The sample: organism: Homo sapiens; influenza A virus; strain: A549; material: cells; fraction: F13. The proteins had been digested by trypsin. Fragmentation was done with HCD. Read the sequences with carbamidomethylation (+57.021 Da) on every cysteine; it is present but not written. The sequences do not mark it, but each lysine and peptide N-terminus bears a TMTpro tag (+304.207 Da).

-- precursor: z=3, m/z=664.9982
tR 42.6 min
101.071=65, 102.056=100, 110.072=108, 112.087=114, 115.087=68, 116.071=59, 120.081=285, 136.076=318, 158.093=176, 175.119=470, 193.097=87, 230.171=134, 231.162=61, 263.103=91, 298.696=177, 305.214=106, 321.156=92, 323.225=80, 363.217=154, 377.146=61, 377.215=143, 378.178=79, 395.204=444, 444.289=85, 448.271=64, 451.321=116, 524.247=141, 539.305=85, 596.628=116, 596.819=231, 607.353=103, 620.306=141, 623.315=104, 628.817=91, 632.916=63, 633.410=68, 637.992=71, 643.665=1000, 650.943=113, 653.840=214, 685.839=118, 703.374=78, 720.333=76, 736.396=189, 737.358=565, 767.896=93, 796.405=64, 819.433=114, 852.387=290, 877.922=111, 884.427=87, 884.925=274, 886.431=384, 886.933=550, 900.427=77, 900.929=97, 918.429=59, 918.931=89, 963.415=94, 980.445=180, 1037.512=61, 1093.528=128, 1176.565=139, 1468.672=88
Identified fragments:
  101.071 immonium Q
  102.056 immonium E
  112.087 immonium R-NH3
  136.076 immonium Y
  158.093 y1-NH3
  175.119 y1
  231.162 b1 2+
  305.214 tag ion
  321.156 y2-NH3
  377.215 b3 2+
  378.178 y3-NH3
  395.204 y3
  524.247 y4
  607.353 b2-NH3
  620.306 b7-NH3 2+
  623.315 y5
  628.817 b7 2+
  643.665 precursor-CH4SO 3+
  685.839 b8 2+
  720.333 y6-NH3
  736.396 b3-NH3
  737.358 y6
  852.387 y7
  900.929 b12-H2O 2+
  963.415 y8-NH3
  980.445 y8
  1093.528 y9
  1176.565 y10-CH4SO
  1468.672 y12-CH4SO
Shortlist:
1. RYEM[+15.9949]LQDNVEGYR - 99%
PTMs: oxidation on M4
Elemental formula: C79[13C]7H134N22[15N]2O28S
Calculated monoisotopic mass: 1991.9696 Da
Error: +1.6 ppm
Share of listed intensity explained: 56%
Cleavages seen: 10 of 12
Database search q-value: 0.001
From protein: Nucleoprotein TPR (TPR, P12270)
Observed mass: 1991.973 Da
Order taken from the database: Y2-E3, G11-Y12